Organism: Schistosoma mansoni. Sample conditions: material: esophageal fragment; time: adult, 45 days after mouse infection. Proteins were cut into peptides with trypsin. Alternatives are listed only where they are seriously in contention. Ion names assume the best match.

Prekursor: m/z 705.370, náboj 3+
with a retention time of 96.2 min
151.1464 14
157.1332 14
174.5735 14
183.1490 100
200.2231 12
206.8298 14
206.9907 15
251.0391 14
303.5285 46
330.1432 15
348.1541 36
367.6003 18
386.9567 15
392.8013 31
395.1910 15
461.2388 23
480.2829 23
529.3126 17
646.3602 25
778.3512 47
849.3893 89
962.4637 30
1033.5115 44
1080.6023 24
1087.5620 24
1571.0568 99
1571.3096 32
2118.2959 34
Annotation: y7 (778.3512), y8 (849.3893), y9 (962.4637), y10 (1033.5115), b4 (395.1910), internal-PSY-18 (330.1432), internal-PSY (348.1541), internal-IPSY (461.2388)
Proposed sequence: (-17.03)-QSVPIPSYLIAIAC(+57.02)GDLASR
Confidence: high, 90%
Molecular formula: C94H152N24O29S
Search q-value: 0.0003
Protein's organism: Schistosoma mansoni
Residues whose order the peaks leave open: Q1-P4, I5-I10, C14-R20